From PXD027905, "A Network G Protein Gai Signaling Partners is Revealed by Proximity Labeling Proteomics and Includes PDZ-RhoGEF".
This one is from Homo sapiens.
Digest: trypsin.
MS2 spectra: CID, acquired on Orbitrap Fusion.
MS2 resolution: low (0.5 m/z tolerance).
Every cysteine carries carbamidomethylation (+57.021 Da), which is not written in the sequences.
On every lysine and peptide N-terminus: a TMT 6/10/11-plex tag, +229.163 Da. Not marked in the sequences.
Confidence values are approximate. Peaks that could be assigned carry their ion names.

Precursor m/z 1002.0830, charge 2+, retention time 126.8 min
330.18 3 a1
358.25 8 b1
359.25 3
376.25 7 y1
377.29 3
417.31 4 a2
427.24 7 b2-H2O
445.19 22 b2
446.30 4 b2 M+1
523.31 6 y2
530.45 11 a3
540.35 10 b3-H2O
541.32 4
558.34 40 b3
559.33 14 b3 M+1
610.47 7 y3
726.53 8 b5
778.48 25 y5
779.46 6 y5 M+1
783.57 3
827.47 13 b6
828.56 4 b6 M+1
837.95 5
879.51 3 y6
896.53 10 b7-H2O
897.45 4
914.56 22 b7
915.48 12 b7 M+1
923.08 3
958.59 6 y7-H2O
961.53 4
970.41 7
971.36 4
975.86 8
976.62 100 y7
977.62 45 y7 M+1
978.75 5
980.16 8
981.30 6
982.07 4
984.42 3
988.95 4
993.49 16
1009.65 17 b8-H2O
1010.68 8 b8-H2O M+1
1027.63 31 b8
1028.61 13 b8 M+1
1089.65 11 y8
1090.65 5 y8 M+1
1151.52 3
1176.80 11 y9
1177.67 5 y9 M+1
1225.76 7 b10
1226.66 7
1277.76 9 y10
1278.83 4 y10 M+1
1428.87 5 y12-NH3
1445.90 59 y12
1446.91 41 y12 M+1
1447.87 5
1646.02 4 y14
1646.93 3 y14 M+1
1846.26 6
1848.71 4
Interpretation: QSLPATSIPTPASFK 0.99
Chemical formula: C86[13C]8H153N19[15N]2O26 | Theoretical neutral mass: 2002.1505 Da | Share of listed intensity explained: 84% | Bond coverage: 12 of 14 | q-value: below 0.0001 | From protein: E3 SUMO-protein ligase RanBP2 (RANBP2, P49792) | Position in protein: 1508-1522 | Precursor neutral mass: 2002.151 Da | Stretches of unproven order: P4-A5, P11-A12